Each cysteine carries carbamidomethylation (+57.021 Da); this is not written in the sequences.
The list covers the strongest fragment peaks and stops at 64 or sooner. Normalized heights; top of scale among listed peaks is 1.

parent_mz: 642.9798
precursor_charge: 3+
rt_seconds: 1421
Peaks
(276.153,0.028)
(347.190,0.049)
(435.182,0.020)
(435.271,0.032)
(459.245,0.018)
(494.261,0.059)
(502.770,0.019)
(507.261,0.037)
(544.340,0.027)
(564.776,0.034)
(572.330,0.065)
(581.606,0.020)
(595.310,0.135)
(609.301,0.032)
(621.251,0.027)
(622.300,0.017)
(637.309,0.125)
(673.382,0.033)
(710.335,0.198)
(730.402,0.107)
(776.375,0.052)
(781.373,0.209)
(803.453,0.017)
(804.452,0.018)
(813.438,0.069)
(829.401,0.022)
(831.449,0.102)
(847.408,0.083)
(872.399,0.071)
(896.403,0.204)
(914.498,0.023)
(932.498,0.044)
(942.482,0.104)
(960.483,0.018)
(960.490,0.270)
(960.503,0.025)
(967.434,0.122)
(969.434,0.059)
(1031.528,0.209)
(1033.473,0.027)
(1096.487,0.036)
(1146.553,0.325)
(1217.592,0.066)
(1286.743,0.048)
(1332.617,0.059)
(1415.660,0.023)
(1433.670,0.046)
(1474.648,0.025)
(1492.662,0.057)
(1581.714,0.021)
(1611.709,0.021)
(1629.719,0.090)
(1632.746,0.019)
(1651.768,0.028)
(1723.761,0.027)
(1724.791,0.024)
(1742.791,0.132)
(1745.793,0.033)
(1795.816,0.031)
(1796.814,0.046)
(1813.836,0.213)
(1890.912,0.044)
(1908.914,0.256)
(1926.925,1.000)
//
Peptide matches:
* LALHHTGTEADADTFAEK (very high)
Elemental formula: C83H127N23O30; Mass error: +2.9 ppm; Matched intensity: 83%; Bond coverage: 16 of 17; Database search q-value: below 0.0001; Source protein: M61 glycyl aminopeptidase (CCNA_02622, A0A0H3CCL1); Residues: 216-233; Organism: Caulobacter vibrioides; Observed mass: 1925.918 Da; Stretches of unproven order: E17-K18
What each peak is: y2 = 276.153, y3 = 347.190, y4 = 494.261, y5 = 595.310, y6 = 710.335, y7 = 781.373, y8 = 896.403, y9 = 967.434, y10 = 1096.487, y14 = 1492.662, y15 = 1629.719, y16 = 1742.791, y16+++ = 581.606, y17 = 1813.836, b4 = 435.271, b5 = 572.330, b6 = 673.382, b7 = 730.402, b8 = 831.449, b9 = 960.490, b10 = 1031.528, b11 = 1146.553, b12 = 1217.592, b12++ = 609.301, b13 = 1332.617, b14 = 1433.670, b16 = 1651.768, y14-H2O = 1474.648, y15-H2O = 1611.709, y16-H2O = 1724.791, y17-H2O = 1795.816, y17-NH3 = 1796.814, b8-H2O = 813.438, b9-H2O = 942.482, b10-H2O++ = 507.261, b11-H2O++ = 564.776, b14-H2O = 1415.660, a8 = 803.453, a9 = 932.498, parent-NH3+++ = 637.309, parent = 1926.925, int. ALHH = 459.245, a8 iso1 = 804.452

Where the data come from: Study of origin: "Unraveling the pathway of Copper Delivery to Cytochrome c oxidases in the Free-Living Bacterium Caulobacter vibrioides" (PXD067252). Taxonomy: Caulobacter vibrioides NA1000. Proteins were cut into peptides with trypsin. Instrument used: timsTOF Pro.